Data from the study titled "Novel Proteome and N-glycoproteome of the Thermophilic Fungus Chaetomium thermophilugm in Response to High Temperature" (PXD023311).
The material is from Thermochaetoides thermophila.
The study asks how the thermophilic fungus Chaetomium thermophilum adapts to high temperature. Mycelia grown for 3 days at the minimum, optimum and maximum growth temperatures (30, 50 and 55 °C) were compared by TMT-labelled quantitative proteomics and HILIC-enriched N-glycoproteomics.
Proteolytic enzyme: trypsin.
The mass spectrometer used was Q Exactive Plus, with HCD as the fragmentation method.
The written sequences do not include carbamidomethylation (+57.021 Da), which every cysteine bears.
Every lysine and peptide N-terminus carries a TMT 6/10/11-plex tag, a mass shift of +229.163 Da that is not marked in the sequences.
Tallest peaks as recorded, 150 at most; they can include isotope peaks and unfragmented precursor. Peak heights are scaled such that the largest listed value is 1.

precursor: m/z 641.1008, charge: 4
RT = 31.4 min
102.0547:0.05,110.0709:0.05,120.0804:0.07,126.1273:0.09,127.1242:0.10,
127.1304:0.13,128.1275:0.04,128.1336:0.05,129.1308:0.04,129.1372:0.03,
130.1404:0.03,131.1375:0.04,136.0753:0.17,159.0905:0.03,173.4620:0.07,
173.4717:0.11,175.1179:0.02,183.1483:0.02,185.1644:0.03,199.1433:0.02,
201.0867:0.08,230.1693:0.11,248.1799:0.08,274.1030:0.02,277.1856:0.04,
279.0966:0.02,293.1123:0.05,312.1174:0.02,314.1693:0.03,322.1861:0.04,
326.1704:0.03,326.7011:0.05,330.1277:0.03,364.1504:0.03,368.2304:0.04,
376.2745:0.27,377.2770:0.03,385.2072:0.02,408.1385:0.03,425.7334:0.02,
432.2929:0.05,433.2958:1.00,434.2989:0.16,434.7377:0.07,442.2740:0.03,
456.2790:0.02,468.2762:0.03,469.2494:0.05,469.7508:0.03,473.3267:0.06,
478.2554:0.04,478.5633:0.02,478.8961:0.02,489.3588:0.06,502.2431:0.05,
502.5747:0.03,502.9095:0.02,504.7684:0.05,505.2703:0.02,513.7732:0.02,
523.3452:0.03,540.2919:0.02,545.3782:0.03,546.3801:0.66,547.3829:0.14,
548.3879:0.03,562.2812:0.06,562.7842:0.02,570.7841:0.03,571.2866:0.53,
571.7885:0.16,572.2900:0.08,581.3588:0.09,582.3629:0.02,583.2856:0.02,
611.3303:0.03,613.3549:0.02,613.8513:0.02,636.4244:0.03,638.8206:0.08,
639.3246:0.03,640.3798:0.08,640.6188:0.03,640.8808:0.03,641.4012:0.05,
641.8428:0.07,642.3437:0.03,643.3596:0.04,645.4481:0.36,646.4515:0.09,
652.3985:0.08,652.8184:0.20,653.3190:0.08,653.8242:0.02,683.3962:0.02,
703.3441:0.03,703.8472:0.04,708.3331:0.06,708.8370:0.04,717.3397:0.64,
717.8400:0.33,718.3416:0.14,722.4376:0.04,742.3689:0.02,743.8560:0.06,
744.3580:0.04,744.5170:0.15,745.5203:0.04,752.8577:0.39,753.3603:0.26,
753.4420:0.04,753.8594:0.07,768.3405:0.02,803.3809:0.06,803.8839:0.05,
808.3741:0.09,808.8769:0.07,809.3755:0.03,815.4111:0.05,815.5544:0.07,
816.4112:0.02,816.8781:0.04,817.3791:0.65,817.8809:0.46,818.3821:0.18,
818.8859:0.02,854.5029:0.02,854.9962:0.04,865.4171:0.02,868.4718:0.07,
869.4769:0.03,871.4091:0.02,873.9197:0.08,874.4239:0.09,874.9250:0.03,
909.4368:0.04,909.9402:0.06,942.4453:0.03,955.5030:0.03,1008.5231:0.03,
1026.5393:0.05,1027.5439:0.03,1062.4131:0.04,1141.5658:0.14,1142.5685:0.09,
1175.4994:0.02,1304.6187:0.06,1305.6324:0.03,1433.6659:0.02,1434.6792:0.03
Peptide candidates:
1) HTIATDSADYEAELAVVIGK (0.99)
PTMs: only the fixed ones; Elemental formula: C108[13C]8H187N25[15N]2O37; Theoretical neutral mass: 2560.3790 Da; Precursor error: -1.9 ppm; Protein match: Fumarylacetoacetase-like C-terminal domain-containing protein (CTHT_0034080, G0S640); Organism: Chaetomium thermophilum; Order not shown by the fragments: H1-T2
Assignments: [(102.0547, "imm E"), (110.0709, "imm H"), (126.1273, "reporter"), (127.1242, "reporter"), (127.1304, "reporter"), (128.1275, "reporter"), (128.1336, "reporter"), (129.1308, "reporter"), (129.1372, "reporter"), (130.1404, "reporter"), (131.1375, "reporter"), (136.0753, "imm Y"), (199.1433, "internal VV"), (201.0867, "internal EA"), (230.1693, "tag ion"), (274.1030, "internal DSA"), (279.0966, "internal DY"), (293.1123, "internal YE"), (312.1174, "internal EAE-H2O"), (314.1693, "internal AEL"), (326.7011, "b4++"), (330.1277, "internal EAE"), (364.1504, "internal YEA"), (376.2745, "y1"), (377.2770, "y1 M+1"), (385.2072, "internal AELA"), (408.1385, "internal DYE"), (425.7334, "b6-H2O++"), (433.2958, "y2"), (434.2989, "y2 M+1"), (434.7377, "b6++"), (468.2762, "b2"), (469.2494, "b7-H2O++"), (469.7508, "b7-H2O++ M+1"), (478.2554, "b7++"), (504.7684, "b8-H2O++"), (505.2703, "b8-H2O++ M+1"), (513.7732, "b8++"), (546.3801, "y3"), (547.3829, "y3 M+1"), (548.3879, "y3 M+2"), (562.2812, "b9-H2O++"), (562.7842, "b9-H2O++ M+1"), (571.2866, "b9++"), (571.7885, "b9++ M+1"), (572.2900, "b9++ M+2"), (581.3588, "b3"), (582.3629, "b3 M+1"), (645.4481, "y4"), (646.4515, "y4 M+1"), (652.3985, "b4"), (652.8184, "b10++"), (653.3190, "b10++ M+1"), (653.8242, "b10++ M+2"), (708.3331, "b11-H2O++"), (708.8370, "b11-H2O++ M+1"), (717.3397, "b11++"), (717.8400, "b11++ M+1"), (718.3416, "b11++ M+2"), (743.8560, "b12-H2O++"), (744.3580, "b12-H2O++ M+1"), (744.5170, "y5"), (745.5203, "y5 M+1"), (752.8577, "b12++"), (753.3603, "b12++ M+1"), (753.4420, "b5"), (753.8594, "b12++ M+2"), (808.3741, "b13-H2O++"), (808.8769, "b13-H2O++ M+1"), (809.3755, "b13-H2O++ M+2"), (815.5544, "y6"), (817.3791, "b13++"), (817.8809, "b13++ M+1"), (818.3821, "b13++ M+2"), (818.8859, "b13++ M+3"), (868.4718, "b6"), (869.4769, "b6 M+1"), (873.9197, "b14++"), (874.4239, "b14++ M+1"), (874.9250, "b14++ M+2"), (909.4368, "b15++"), (909.9402, "b15++ M+1"), (955.5030, "b7"), (1026.5393, "b8"), (1027.5439, "b8 M+1"), (1141.5658, "b9"), (1142.5685, "b9 M+1"), (1304.6187, "b10"), (1305.6324, "b10 M+1"), (1433.6659, "b11"), (1434.6792, "b11 M+1")]